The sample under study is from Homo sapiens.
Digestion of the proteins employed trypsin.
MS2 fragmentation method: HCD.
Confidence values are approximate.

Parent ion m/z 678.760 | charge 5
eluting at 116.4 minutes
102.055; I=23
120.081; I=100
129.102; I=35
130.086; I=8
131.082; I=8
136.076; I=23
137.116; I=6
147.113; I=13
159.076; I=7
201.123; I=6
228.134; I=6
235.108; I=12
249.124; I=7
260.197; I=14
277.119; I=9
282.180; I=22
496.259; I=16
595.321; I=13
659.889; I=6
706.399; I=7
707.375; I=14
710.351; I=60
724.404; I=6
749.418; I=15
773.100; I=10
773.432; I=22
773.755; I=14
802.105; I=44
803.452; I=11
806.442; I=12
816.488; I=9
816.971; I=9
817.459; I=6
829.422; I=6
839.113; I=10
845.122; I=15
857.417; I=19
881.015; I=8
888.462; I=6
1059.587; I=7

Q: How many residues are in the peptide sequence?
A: Its length is 30 residues.

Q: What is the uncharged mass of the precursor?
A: By the relation M = (m/z − 1.00728) × 5, M is 3388.764 Da.

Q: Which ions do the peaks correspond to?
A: 147.113 y1, 260.197 y2, 707.375 y6, 806.442 y7, 659.889 y12 2+, 724.404 y13 2+, 816.488 y15 2+, 706.399 y19 3+, 749.418 y20 3+, 773.100 y21 3+, 802.105 y22 3+, 845.122 y23 3+, 496.259 b4, 595.321 b5, 710.351 b6, 857.417 b7, 129.102 y1-H2O, 130.086 y1-NH3, 829.422 a7, 131.082 int(SA-CO), 159.076 int(SA), 249.124 int(FE-CO), 277.119 int(FE), 102.055 Imm-E, 120.081 Imm-F, 136.076 Imm-Y, 773.432 y21 3+ iso1

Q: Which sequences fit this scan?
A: KFGYVDFESAEDLEKALELTGLKVFGNEIK [very strong]